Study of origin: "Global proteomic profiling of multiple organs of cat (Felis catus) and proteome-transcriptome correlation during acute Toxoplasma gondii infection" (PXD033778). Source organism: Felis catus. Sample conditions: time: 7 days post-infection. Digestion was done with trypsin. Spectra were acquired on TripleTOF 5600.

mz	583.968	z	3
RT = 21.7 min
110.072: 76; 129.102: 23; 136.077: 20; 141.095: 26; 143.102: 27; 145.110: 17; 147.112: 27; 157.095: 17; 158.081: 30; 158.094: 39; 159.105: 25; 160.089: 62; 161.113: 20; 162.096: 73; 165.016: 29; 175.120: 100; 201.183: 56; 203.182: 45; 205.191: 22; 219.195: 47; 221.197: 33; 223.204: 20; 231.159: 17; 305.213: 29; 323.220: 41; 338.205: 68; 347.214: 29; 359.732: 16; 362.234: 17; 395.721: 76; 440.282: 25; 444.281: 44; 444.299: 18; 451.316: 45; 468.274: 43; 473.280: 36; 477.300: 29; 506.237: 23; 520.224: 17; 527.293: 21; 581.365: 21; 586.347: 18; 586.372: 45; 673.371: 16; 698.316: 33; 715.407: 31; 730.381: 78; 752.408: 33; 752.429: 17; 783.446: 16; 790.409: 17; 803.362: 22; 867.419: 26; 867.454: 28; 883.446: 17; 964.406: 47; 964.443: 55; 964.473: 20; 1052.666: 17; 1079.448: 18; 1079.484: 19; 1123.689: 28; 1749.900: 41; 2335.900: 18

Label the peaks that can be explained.
175.120 is y1 | 673.371 is y6 | 730.381 is y7 | 867.454 is y8 | 468.274 is b1 | 581.365 is b2 | 752.429 is b4 | 158.094 is y1-17 | 440.282 is a1 | 1749.900 is parent | 110.072 is Imm-H | 136.077 is Imm-Y | 305.213 is cleaved tag

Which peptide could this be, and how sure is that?
(+304.21)-YIGNMHGNEVVGR, 0.99